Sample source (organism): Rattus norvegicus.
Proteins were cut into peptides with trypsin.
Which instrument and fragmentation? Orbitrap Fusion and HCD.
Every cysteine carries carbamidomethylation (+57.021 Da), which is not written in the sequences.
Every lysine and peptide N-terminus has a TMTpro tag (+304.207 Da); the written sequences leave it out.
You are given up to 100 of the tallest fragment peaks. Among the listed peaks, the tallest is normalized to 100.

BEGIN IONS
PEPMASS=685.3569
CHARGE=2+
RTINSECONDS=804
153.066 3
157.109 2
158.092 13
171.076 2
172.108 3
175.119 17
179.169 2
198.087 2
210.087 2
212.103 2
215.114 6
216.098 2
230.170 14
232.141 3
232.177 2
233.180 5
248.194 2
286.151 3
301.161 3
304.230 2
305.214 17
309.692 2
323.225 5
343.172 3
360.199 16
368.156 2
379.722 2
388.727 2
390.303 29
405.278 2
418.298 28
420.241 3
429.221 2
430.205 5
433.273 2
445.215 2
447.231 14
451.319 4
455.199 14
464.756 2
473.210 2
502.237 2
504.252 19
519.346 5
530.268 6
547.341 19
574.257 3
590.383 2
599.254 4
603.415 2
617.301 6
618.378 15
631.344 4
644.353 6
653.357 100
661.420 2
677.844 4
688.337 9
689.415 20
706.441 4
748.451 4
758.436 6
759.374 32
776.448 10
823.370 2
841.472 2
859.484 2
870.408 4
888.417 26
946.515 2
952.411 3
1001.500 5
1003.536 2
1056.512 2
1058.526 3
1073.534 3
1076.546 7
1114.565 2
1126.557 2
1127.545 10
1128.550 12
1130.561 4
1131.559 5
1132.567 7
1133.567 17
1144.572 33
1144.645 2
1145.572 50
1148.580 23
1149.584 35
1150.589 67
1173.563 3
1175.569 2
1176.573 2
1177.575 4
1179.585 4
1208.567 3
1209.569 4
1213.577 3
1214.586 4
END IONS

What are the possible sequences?
IEAASM[Oxidation]SGAGR
Estimated confidence: firm

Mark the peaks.
y_1-H2O = 157.109, y_1-NH3 = 158.092, y_1 = 175.119, SGA-H2O internal = 198.087, y_2-NH3 = 215.114, SGA internal = 216.098, y_2 = 232.141, y_3-NH3 = 286.151, intact tag = 305.214, y_4-NH3 = 343.172, y_4 = 360.199, y_8-NH3++ = 368.156, a_1 = 390.303, b_1 = 418.298, y_5-H2O = 429.221, y_5-NH3 = 430.205, y_5 = 447.231, a_2 = 519.346, y_6-CH4SO = 530.268, b_2 = 547.341, a_3 = 590.383, y_7-CH4SO = 617.301, b_3 = 618.378, parent-CH4SO++ = 653.357, a_4 = 661.420, y_8-CH4SO = 688.337, b_4 = 689.415, a_5 = 748.451, b_5-H2O = 758.436, y_9-CH4SO = 759.374, b_5 = 776.448, y_9 = 823.370, b_6-CH4SO = 859.484, y_10-CH4SO = 888.417, b_7-CH4SO = 946.515, y_10 = 952.411, b_8-CH4SO = 1003.536, b_10-H2O = 1177.575

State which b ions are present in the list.
b1, b2, b3, b4 and b5.

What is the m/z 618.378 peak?
Ion b_3 is the peak at m/z 618.378: the first 3 residues (IEA), charge 1+.

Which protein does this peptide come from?
Prolow-density lipoprotein receptor-related protein 1 (Lrp1, G3V928), residues 1414 to 1424.

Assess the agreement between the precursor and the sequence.
The calculated m/z comes out at 685.3569, for an error of 0.0 ppm.